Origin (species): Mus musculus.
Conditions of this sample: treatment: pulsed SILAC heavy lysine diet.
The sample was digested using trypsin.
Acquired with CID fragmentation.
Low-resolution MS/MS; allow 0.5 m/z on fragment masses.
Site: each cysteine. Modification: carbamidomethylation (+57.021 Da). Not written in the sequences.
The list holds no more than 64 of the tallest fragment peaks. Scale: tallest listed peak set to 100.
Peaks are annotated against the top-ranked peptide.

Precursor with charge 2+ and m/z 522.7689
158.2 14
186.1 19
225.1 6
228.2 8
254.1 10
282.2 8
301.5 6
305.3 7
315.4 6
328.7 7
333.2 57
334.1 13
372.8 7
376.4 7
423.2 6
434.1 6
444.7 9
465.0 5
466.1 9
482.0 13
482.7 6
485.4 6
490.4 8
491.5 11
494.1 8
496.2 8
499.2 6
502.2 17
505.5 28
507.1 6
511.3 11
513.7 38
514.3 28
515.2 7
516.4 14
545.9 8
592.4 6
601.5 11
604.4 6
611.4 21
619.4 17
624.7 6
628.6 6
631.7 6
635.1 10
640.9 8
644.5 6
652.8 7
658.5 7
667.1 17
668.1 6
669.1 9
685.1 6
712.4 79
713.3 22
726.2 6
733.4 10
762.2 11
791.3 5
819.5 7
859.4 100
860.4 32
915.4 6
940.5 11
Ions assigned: 254.1 is y2, 611.4 is y5, 712.4 is y6, 859.4 is y7, 186.1 is b2, 333.2 is b3, 434.1 is b4, 791.3 is b7, 158.2 is a2, 305.3 is a3, 513.7 is precursor-H2O++, 713.3 is y6 isotope, 860.4 is y7 isotope
Ranking: {"NAFTEEVTK[+6.0201]": 0.99}
Calculated monoisotopic mass: 1043.5231 Da | Mass error: +0.2 ppm | Share of listed intensity explained: 47% | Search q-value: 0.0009 | Source protein: Dehydrogenase/reductase SDR family member 7 (Dhrs7, Q9CXR1) | Taxon: Mus musculus | Neutral mass: 1043.523 Da | Residues whose order the peaks leave open: N1-A2, E5-V7, T8-K9